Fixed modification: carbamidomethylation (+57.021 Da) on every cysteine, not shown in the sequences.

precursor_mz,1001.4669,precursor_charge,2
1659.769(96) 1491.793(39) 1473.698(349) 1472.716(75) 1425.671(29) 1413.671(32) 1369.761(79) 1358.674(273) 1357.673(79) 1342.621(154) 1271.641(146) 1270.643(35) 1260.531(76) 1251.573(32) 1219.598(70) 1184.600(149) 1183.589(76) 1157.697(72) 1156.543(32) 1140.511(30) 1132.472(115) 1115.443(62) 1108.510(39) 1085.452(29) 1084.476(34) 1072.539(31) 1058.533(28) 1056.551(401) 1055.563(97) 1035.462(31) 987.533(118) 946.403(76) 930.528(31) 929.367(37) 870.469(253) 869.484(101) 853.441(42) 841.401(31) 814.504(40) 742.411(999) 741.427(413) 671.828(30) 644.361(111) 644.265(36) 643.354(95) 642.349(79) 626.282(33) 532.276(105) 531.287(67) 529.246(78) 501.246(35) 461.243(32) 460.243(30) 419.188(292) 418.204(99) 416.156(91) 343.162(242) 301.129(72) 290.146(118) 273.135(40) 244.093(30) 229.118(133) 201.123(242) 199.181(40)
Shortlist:
#1 DINWDSSQWQPLIQ(deam)DR, 95%
Mods: deamidation on Q14; Mass error: -1.8 ppm; Cleavages seen: 12 of 15; Organism: Homo sapiens; Measured neutral mass: 2000.919 Da
Peaks accounted for: 290.146 is y2, 419.188 is y3, 532.276 is y4, 742.411 is y6, 870.469 is y7, 1056.551 is y8, 1184.600 is y9, 1271.641 is y10, 1358.674 is y11, 1473.698 is y12, 1659.769 is y13, 229.118 is b2, 343.162 is b3, 529.246 is b4, 644.265 is b5, 1132.472 is b9, 1260.531 is b10, 853.441 is y7-NH3, 929.367 is b8-NH3, 1115.443 is b9-NH3, 201.123 is a2, 501.246 is a4, 273.135 is internal-NW-CO, 301.129 is internal-NW, 416.156 is internal-NWD

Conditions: In terms of species, the sample is from Homo sapiens. Recorded for this sample: run type: fraction series; material: cell lysate tryptic digest; method: 2D SCX-RP UHPLC-MS/MS, long gradients; fraction: SCX 10 mM salt step. The digestion used trypsin. Precursor fragmentation: HCD.